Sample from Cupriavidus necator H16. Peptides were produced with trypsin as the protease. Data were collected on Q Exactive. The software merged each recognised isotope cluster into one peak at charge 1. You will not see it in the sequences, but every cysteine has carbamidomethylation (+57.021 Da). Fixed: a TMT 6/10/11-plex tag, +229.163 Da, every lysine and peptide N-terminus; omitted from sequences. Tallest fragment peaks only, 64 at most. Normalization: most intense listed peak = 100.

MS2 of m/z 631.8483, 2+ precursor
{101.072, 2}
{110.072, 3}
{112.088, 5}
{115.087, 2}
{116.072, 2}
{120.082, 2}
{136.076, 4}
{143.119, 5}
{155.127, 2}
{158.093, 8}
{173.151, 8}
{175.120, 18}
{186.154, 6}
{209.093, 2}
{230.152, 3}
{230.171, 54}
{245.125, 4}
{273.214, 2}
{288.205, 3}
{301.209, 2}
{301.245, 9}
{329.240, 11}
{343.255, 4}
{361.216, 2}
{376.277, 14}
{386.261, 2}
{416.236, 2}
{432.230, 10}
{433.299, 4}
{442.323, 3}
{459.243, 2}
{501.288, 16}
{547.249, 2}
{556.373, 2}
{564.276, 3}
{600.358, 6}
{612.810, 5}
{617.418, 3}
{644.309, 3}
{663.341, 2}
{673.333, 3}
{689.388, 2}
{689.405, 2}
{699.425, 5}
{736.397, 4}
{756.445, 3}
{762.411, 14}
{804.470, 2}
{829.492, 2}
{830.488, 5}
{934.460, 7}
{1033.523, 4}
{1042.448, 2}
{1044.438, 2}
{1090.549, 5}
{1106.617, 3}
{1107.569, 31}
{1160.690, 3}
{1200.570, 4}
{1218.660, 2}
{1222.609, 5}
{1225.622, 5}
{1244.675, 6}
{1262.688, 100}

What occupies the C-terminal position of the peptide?
Arginine, symbol R.

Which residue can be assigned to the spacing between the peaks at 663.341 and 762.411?
The gap equals 99.070 and corresponds to valine (V), which has a residue mass of 99.068.

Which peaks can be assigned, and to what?
1262.688 (p) | 230.171 (tag ion) | 175.120 (y1) | 501.288 (b3) | 762.411 (y8) | 329.240 (b1) | 301.245 (a1) | 158.093 (y1-NH3) | 934.460 (y10) | 600.358 (b4) | 699.425 (b5) | 112.088 (imm(R-NH3)) | 245.125 (y2-NH3) | 756.445 (b6) | 564.276 (y6) | 386.261 (b2) | 663.341 (y7) | 547.249 (y6-NH3)

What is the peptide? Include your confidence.
  VGDVVGTGSSR [very high, 99%]